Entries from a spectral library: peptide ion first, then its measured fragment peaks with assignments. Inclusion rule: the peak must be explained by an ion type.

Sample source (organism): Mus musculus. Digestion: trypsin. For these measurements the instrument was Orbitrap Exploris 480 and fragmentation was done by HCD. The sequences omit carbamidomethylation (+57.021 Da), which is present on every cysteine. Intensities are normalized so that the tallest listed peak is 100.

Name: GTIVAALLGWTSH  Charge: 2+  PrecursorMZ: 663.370
110.071 25 H immonium
143.118 14 VA-CO internal
156.077 43 y1
157.133 12 AL-CO internal
159.077 16 b2
159.092 14 W immonium
171.113 9 VA internal
185.130 15 AL internal
185.165 19 IV-CO internal
213.161 15 IV internal
242.150 22 VAA internal
243.109 35 y2
254.150 100 b3-H2O
272.160 41 b3
344.157 40 y3
371.230 17 b4
424.256 14 b5-H2O
495.291 17 b6-H2O
513.305 19 b6
530.237 25 y4
587.257 99 y5
608.378 14 b7-H2O
626.388 11 b7
700.343 57 y6
813.423 36 y7
884.466 59 y8
937.482 11 y9-H2O
955.502 91 y9
1054.567 35 y10
Assignment confidence: fairly confident, 90%